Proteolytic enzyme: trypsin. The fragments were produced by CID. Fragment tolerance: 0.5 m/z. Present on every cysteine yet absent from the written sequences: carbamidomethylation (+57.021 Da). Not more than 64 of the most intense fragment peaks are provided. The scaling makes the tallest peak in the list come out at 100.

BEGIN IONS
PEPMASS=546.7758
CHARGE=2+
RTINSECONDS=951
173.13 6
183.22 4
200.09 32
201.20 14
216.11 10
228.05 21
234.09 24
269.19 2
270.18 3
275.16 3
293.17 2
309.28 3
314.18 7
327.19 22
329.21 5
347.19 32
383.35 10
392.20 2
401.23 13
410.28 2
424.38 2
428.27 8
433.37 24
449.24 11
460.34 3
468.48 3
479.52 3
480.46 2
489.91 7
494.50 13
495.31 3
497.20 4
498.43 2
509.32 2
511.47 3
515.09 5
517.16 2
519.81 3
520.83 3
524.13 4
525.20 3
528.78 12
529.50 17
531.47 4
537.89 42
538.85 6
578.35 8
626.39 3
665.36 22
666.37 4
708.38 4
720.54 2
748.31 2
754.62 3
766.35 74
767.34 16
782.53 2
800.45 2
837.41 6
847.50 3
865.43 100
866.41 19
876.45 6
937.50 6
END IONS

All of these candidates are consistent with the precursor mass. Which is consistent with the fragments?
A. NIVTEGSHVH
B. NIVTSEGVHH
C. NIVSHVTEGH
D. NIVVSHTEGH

B
b and y ion matches: 12 for A, 16 for B, 8 for C and 8 for D.

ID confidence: secure, 99%
What each peak is:
  293.17 y2+
  392.20 y3+
  449.24 y4+
  578.35 y5+
  665.36 y6+
  766.35 y7+
  865.43 y8+
  433.37 y8++
  228.05 b2+
  327.19 b3+
  428.27 b4+
  800.45 b8+
  937.50 b9+
  275.16 y2-H2O+
  748.31 y7-H2O+
  847.50 y8-H2O+
  309.28 b3-H2O+
  410.28 b4-H2O+
  497.20 b5-H2O+
  626.39 b6-H2O+
  200.09 a2+
  537.89 p-H2O++
  666.37 y6+ 13C
  767.34 y7+ 13C
  866.41 y8+ 13C